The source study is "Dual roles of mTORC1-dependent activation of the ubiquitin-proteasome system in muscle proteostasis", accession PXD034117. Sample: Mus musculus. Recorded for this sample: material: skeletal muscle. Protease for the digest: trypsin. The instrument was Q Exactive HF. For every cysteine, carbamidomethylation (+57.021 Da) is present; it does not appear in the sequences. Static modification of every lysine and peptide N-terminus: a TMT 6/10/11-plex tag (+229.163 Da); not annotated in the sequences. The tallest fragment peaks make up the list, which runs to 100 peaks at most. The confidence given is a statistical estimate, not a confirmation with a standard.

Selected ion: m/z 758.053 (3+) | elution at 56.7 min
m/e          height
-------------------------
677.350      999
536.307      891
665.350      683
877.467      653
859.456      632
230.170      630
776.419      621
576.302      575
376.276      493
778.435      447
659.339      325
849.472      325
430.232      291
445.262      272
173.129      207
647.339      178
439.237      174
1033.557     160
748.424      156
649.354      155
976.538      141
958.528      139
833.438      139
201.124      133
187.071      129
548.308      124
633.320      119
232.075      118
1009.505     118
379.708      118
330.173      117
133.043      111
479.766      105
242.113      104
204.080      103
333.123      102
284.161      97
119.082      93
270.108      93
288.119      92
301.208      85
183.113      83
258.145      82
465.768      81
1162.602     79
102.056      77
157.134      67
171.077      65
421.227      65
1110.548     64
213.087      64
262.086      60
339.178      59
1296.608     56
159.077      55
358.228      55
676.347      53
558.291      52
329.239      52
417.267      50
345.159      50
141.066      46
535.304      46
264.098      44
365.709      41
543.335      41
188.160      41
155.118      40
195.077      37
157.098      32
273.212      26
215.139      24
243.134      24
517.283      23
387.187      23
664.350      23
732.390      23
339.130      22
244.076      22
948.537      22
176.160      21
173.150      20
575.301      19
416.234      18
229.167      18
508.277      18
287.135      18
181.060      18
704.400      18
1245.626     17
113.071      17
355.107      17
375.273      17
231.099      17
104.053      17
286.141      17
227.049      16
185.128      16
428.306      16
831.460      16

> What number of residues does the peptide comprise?
It contains 17 residues.

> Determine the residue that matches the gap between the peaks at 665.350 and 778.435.
Observed difference: 113.085. Matching residue: leucine or isoleucine (L/I). Residue mass: 113.084.

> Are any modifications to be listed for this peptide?
No, there is none to report.

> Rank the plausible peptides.
AGSMTVTVGETCALECK
Conf.: confident
Alternatives: n/a

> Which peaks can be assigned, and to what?
102.056 [E immonium], 104.053 [M immonium], 133.043 [C(cam) immonium], 157.098 [int VG], 157.134 [int AL-CO], 159.077 [int GE-CO], 173.129 [int TV-CO], 183.113 [int TV-H2O], 185.128 [int AL], 187.071 [int GE], 201.124 [int TV], 204.080 [int CA-CO], 213.087 [int ET-H2O], 215.139 [int LE-CO], 230.170 [whole tag], 231.099 [int ET], 232.075 [int CA], 243.134 [int LE], 244.076 [int TC-H2O], 258.145 [int TVG], 262.086 [int TC], 270.108 [int GET-H2O], 273.212 [a1], 286.141 [int VGE], 288.119 [int GET], 301.208 [b1], 333.123 [int TCA], 345.159 [int CAL], 358.228 [b2], 376.276 [y1], 387.187 [int TVGE], 416.234 [y5-H2O²⁺], 417.267 [a3], 445.262 [b3], 536.307 [y2], 548.308 [a4], 558.291 [b4-H2O], 576.302 [b4], 647.339 [y3-H2O], 649.354 [a5], 659.339 [b5-H2O], 665.350 [y3], 677.350 [b5], 748.424 [a6], 776.419 [b6], 778.435 [y4], 831.460 [y5-H2O], 849.472 [y5], 859.456 [b7-H2O], 877.467 [b7], 948.537 [a8], 958.528 [b8-H2O], 976.538 [b8], 1009.505 [y6], 1033.557 [b9], 1110.548 [y7], 1162.602 [b10], 1245.626 [b11-H2O], 1296.608 [y9]

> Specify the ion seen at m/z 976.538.
The signal at m/z 976.538 is annotated b8: the first 8 residues (AGSMTVTV), charge 1+.

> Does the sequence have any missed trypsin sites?
Missed cleavages: none.

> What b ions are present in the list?
b1, b2, b3, b4, b5, b6, b7, b8, b9 and b10.